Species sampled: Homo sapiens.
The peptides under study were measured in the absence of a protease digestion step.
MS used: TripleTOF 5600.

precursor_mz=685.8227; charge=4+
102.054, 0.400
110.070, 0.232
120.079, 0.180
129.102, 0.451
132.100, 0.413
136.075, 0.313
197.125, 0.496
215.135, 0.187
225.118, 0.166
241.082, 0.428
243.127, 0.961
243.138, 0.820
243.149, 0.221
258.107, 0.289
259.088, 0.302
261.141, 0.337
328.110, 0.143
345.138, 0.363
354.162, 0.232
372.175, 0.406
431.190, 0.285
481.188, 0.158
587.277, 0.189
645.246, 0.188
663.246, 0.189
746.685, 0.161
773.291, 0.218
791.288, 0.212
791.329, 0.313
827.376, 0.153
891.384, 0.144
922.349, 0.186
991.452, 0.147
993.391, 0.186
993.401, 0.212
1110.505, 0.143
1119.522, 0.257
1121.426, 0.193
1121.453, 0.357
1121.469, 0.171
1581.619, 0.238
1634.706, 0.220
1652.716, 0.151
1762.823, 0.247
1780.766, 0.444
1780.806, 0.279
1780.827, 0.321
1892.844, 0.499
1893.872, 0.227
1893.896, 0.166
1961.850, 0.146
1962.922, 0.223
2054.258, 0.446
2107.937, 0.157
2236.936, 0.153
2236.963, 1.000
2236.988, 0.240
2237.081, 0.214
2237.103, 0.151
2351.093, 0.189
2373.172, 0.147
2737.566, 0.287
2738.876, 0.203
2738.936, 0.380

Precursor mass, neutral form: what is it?
The calculation (m/z − 1.00728) × 4 returns 2739.262 Da.

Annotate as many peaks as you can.
102.054 -> a1; 110.070 -> imm H; 132.100 -> y1; 243.138 -> y2-H2O; 261.141 -> y2; 345.138 -> int. SQE; 372.175 -> y3-H2O; 645.246 -> b6-H2O; 663.246 -> b6; 746.685 -> b20+++; 773.291 -> b7-H2O; 791.288 -> b7; 827.376 -> b22+++; 922.349 -> b8; 993.391 -> b9; 1110.505 -> b20-H2O++; 1119.522 -> b20++; 1121.453 -> b10; 1634.706 -> b15-H2O; 1652.716 -> b15; 1762.823 -> b16-H2O; 1780.766 -> b16; 1893.872 -> b17; 1962.922 -> b18-H2O; 2351.093 -> b21

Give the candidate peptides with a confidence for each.
ESHHGDQMAQKSQSTQISQELEEL
Conf.: near certain
Competing matches: nothing close

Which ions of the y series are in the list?
y1 and y2.